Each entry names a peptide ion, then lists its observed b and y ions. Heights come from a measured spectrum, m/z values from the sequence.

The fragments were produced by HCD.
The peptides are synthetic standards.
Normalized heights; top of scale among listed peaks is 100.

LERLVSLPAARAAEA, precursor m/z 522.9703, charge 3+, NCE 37
	(243.1339, 2%) <b2>
	(349.7134, 2%) <b6++>
	(378.7036, 47%) <y8++>
	(399.2350, 10%) <b3>
	(512.3191, 6%) <b4>
	(517.2729, 5%) <y5>
	(588.3100, 32%) <y6>
	(603.8695, 3%) <b11++>
	(611.3875, 10%) <b5>
	(659.3471, 57%) <y7>
	(674.9066, 2%) <b13++>
	(698.4196, 53%) <b6>
	(739.4279, 6%) <b14++>
	(756.3999, 100%) <y8>
	(811.5036, 26%) <b7>
	(956.5160, 1%) <y10>

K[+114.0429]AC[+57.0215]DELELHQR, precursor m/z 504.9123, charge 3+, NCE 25
	(175.1190, 10%) <y1>
	(220.6219, 18%) <y3++>
	(277.1639, 42%) <y4++>
	(303.1775, 21%) <y2>
	(314.1823, 14%) <b2>
	(341.6852, 16%) <y5++>
	(359.6449, 7%) <b5++>
	(398.2272, 22%) <y6++>
	(416.1869, 7%) <b6++>
	(440.2365, 68%) <y3>
	(462.7485, 22%) <y7++>
	(474.2129, 9%) <b3>
	(480.7082, 9%) <b7++>
	(520.2620, 13%) <y8++>
	(553.3205, 55%) <y4>
	(589.2399, 17%) <b4>
	(600.2773, 100%) <y9++>
	(605.7797, 14%) <b9++>
	(635.7959, 46%) <y10++>
	(669.8090, 7%) <b10++>
	(682.3631, 47%) <y5>
	(718.2825, 48%) <b5>
	(795.4471, 10%) <y6>
	(831.3665, 23%) <b6>
	(960.4091, 25%) <b7>
	(1073.4932, 7%) <b8>

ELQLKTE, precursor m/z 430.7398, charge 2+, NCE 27
	(148.0604, 19%) <y1>
	(243.1339, 65%) <b2>
	(249.1081, 30%) <y2>
	(309.6765, 16%) <y5++>
	(366.2185, 7%) <y6++>
	(371.1925, 8%) <b3>
	(377.2031, 85%) <y3>
	(484.2766, 2%) <b4>
	(490.2871, 82%) <y4>
	(618.3457, 100%) <y5>
	(713.4192, 3%) <b6>
	(731.4298, 4%) <y6>

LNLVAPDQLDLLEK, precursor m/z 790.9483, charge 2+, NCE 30
	(147.1128, 3%) <y1>
	(228.1343, 100%) <b2>
	(276.1554, 4%) <y2>
	(341.2183, 68%) <b3>
	(389.2395, 4%) <y3>
	(440.2867, 12%) <b4>
	(502.3235, 8%) <y4>
	(511.3239, 7%) <b5>
	(535.7900, 11%) <y9++>
	(571.3086, 9%) <y10++>
	(617.3505, 7%) <y5>
	(677.3848, 3%) <y12++>
	(730.4345, 3%) <y6>
	(858.4931, 8%) <y7>
	(973.5201, 5%) <y8>
	(1070.5729, 93%) <y9>
	(1141.6100, 67%) <y10>
	(1240.6783, 23%) <y11>
	(1353.7625, 6%) <y12>

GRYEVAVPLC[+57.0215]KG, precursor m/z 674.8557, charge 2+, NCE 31
	(204.1343, 21%) <y2>
	(214.1299, 1%) <b2>
	(338.6743, 2%) <b6++>
	(364.1649, 29%) <y3>
	(388.2085, 5%) <b7++>
	(436.7349, 7%) <b8++>
	(477.2490, 3%) <y4>
	(506.2358, 5%) <b4>
	(574.3018, 43%) <y5>
	(605.3042, 5%) <b5>
	(646.3450, 1%) <y11++>
	(673.3702, 3%) <y6>
	(676.3413, 28%) <b6>
	(744.4073, 2%) <y7>
	(775.4097, 100%) <b7>
	(843.4757, 1%) <y8>
	(872.4625, 3%) <b8>
	(985.5466, 42%) <b9>
	(1145.5771, 22%) <b10>

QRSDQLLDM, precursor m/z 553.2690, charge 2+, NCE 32
	(150.0583, 38%) <y1>
	(265.0853, 52%) <y2>
	(285.1670, 3%) <b2>
	(308.1459, 10%) <b5++>
	(364.6879, 7%) <b6++>
	(378.1693, 3%) <y3>
	(487.2259, 26%) <b4>
	(615.2845, 78%) <b5>
	(728.3686, 100%) <b6>
	(841.4526, 71%) <b7>
	(956.4796, 29%) <b8>

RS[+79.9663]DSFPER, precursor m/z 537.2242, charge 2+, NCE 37
	(175.1190, 100%) <y1>
	(304.1616, 3%) <y2>
	(324.1068, 5%) <b2>
	(401.2143, 27%) <y3>
	(439.1337, 4%) <b3>
	(548.2827, 14%) <y4>
	(635.3148, 59%) <y5>
	(673.2341, 3%) <b5>
	(750.3417, 19%) <y6>
	(899.3295, 3%) <b7>

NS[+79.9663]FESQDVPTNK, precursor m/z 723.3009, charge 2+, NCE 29
	(147.1128, 3%) <y1>
	(261.1557, 6%) <y2>
	(282.0486, 5%) <b2>
	(362.2034, 6%) <y3>
	(459.2562, 100%) <y4>
	(558.1595, 3%) <b4>
	(558.3246, 12%) <y5>
	(673.3515, 12%) <y6>
	(801.4101, 6%) <y7>
	(888.2771, 3%) <b7>
	(888.4421, 29%) <y8>
	(987.3455, 1%) <b8>
	(1017.4847, 17%) <y9>
	(1164.5531, 6%) <y10>

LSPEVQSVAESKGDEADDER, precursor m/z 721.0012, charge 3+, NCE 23
	(201.1234, 37%) <b2>
	(304.1616, 12%) <y2>
	(661.2787, 6%) <y12++>
	(754.3290, 12%) <y14++>
	(818.3583, 19%) <y15++>
	(867.8925, 19%) <y16++>
	(932.4138, 6%) <y17++>
	(980.9402, 100%) <y18++>
	(1024.4562, 12%) <y19++>

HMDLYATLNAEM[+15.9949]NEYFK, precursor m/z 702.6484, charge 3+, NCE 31
	(147.1128, 45%) <y1>
	(269.1067, 25%) <b2>
	(294.1812, 40%) <y2>
	(330.6441, 6%) <b5++>
	(384.1336, 18%) <b3>
	(416.6866, 24%) <b7++>
	(457.2445, 34%) <y3>
	(497.2177, 53%) <b4>
	(524.2262, 7%) <y8++>
	(565.7686, 19%) <b10++>
	(660.2810, 86%) <b5>
	(700.3301, 29%) <y5>
	(731.3181, 100%) <b6>
	(832.3658, 81%) <b7>
	(847.3655, 48%) <y6>
	(945.4499, 28%) <b8>
	(976.4081, 43%) <y7>
	(1047.4452, 34%) <y8>
	(1059.4928, 7%) <b9>
	(1161.4882, 52%) <y9>

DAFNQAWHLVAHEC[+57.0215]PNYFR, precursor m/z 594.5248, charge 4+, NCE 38
	(175.1190, 100%) <y1>
	(187.0713, 37%) <b2>
	(243.1290, 5%) <y3++>
	(322.1874, 12%) <y2>
	(348.6768, 7%) <y5++>
	(514.9139, 5%) <y12+++>
	(561.7429, 27%) <y8++>
	(597.2615, 18%) <y9++>
	(599.2936, 7%) <y4>
	(646.7957, 8%) <y10++>
	(696.3464, 71%) <y5>
	(703.3377, 23%) <y11++>
	(771.8672, 31%) <y12++>
	(856.3770, 57%) <y6>
	(864.9068, 16%) <y13++>
	(900.4254, 14%) <y14++>
	(985.4196, 29%) <y7>
	(1122.4785, 16%) <y8>
	(1193.5156, 26%) <y9>
	(1292.5841, 14%) <y10>
	(1405.6681, 6%) <y11>

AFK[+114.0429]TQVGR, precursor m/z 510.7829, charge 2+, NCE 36
	(175.1190, 26%) <y1>
	(219.1128, 7%) <b2>
	(232.1404, 20%) <y2>
	(331.2088, 13%) <y3>
	(401.7301, 9%) <y6++>
	(459.2674, 20%) <y4>
	(461.2507, 19%) <b3>
	(475.2643, 6%) <y7++>
	(560.3151, 100%) <y5>
	(802.4530, 63%) <y6>

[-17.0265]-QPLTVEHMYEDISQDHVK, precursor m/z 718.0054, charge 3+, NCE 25
	(147.1128, 12%) <y1>
	(209.0921, 14%) <b2>
	(246.1812, 8%) <y2>
	(313.6665, 2%) <y5++>
	(357.1825, 11%) <y6++>
	(383.2401, 6%) <y3>
	(413.7245, 17%) <y7++>
	(423.2238, 25%) <b4>
	(471.2380, 7%) <y8++>
	(498.2671, 9%) <y4>
	(522.2922, 7%) <b5>
	(535.7593, 4%) <y9++>
	(606.2737, 4%) <b10++>
	(617.2910, 3%) <y10++>
	(626.3256, 18%) <y5>
	(651.3348, 4%) <b6>
	(663.7872, 2%) <b11++>
	(713.3577, 100%) <y6>
	(751.3406, 9%) <y12++>
	(763.8452, 3%) <b13++>
	(788.3937, 6%) <b7>
	(815.8619, 20%) <y13++>
	(826.4418, 11%) <y7>
	(865.3961, 16%) <y14++>
	(915.9200, 11%) <y15++>
	(919.4342, 11%) <b8>
	(941.4687, 18%) <y8>
	(972.4620, 4%) <y16++>
	(1003.4517, 3%) <b17++>
	(1070.5112, 8%) <y9>
	(1082.4976, 8%) <b9>
	(1211.5402, 4%) <b10>
	(1233.5746, 3%) <y10>
	(1326.5671, 22%) <b11>
	(1439.6511, 3%) <b12>

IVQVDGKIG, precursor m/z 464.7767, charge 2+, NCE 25
	(189.1234, 6%) <y2>
	(213.1598, 62%) <b2>
	(245.1370, 2%) <y5++>
	(317.2183, 3%) <y3>
	(341.2183, 36%) <b3>
	(358.7005, 35%) <y7++>
	(370.7187, 2%) <b7++>
	(374.2398, 17%) <y4>
	(408.2347, 18%) <y8++>
	(440.2867, 5%) <b4>
	(489.2667, 41%) <y5>
	(555.3137, 3%) <b5>
	(588.3351, 57%) <y6>
	(612.3351, 2%) <b6>
	(716.3937, 100%) <y7>
	(740.4301, 10%) <b7>
	(815.4622, 19%) <y8>